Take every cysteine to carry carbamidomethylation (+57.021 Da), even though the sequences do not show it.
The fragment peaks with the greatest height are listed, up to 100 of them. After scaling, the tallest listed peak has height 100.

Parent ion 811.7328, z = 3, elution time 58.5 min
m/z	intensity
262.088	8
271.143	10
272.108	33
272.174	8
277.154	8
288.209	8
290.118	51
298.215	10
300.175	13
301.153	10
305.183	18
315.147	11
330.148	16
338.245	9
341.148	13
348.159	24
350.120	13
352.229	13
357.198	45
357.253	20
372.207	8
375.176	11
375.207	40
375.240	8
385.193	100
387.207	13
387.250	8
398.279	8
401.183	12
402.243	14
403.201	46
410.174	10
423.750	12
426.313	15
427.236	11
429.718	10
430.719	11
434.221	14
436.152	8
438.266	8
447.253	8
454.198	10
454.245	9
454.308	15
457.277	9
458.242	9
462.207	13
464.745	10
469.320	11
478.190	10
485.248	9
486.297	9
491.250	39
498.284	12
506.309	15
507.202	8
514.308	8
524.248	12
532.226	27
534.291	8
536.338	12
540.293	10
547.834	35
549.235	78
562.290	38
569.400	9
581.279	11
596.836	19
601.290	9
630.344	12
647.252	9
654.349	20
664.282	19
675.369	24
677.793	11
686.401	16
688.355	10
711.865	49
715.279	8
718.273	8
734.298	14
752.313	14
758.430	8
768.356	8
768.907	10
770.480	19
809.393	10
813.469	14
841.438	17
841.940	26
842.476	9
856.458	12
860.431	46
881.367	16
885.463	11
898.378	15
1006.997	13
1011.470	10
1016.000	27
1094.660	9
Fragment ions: {"272.108": "b3-H2O", "290.118": "b3", "305.183": "y3", "330.148": "SIM(+15.99)-H2O internal", "348.159": "SIM(+15.99) internal", "375.207": "a4", "385.193": "b4-H2O", "403.201": "b4", "434.221": "y4", "458.242": "y9-NH3++", "462.207": "SIM(+15.99)N internal", "491.250": "y5", "532.226": "b5-H2O", "540.293": "y10++", "562.290": "y6", "596.836": "y11++", "647.252": "b6-NH3", "654.349": "y12++", "664.282": "b6", "675.369": "y7", "711.865": "y13++", "734.298": "b7-NH3", "841.940": "y15++", "881.367": "b8-NH3", "885.463": "y16++", "898.378": "b8", "1006.997": "y18-H2O++", "1011.470": "b9", "1016.000": "y18++"}
Shortlist:
1. AMSIM(+15.99)NSFIN(+0.98)DIFEKLAGESAK | confident
PTMs: oxidation on M5 and deamidation on N10
Chemical formula: C106H169N25O36S2
Monoisotopic mass: 2432.1603 Da
Precursor mass error: +6.7 ppm
Backbone bonds with an ion: 14 of 21
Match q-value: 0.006

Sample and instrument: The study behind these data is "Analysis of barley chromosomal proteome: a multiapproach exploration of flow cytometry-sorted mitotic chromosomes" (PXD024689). The biological source of the sample is Hordeum vulgare. Sample details: strain: Morex. The protease here was trypsin. Measured on maXis.